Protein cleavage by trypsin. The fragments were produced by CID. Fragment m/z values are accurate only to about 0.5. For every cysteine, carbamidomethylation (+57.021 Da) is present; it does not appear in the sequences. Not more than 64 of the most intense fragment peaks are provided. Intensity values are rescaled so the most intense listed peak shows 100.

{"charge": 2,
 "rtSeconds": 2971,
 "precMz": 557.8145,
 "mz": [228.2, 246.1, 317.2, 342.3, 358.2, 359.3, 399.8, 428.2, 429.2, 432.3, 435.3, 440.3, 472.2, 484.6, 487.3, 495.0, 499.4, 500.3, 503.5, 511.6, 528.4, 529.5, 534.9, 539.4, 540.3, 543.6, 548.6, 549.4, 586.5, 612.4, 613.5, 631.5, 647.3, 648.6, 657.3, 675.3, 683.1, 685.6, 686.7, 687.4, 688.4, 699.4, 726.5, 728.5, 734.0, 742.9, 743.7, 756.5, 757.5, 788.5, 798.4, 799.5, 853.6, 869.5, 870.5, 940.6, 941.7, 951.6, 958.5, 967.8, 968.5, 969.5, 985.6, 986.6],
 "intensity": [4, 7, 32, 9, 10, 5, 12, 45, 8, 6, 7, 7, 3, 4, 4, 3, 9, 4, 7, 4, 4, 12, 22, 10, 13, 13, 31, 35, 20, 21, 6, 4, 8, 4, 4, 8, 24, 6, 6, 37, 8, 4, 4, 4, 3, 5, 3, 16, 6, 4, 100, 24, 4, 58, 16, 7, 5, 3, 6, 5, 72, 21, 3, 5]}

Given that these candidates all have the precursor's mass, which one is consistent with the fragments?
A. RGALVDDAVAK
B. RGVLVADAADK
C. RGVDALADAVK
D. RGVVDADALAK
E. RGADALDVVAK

Answer: C
Matching the b and y ions to the spectrum gives 9 for A, 4 for B, 17 for C, 3 for D and 8 for E.

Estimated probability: 99%
Labelled peaks:
mz,ion
798.4,b8
968.5,b10
869.5,b9
428.2,b4
687.4,y7
317.2,y3
548.6,precursor-18(2+)
799.5,b8 isotope
612.4,b6
969.5,b10 isotope
870.5,b9 isotope
399.8,b8(2+)
499.4,b5
342.3,b7(2+)
429.2,b4 isotope
688.4,y7 isotope
246.1,y2
613.5,b6 isotope
958.5,y10
432.3,y4
228.2,y2-18
951.6,b10-17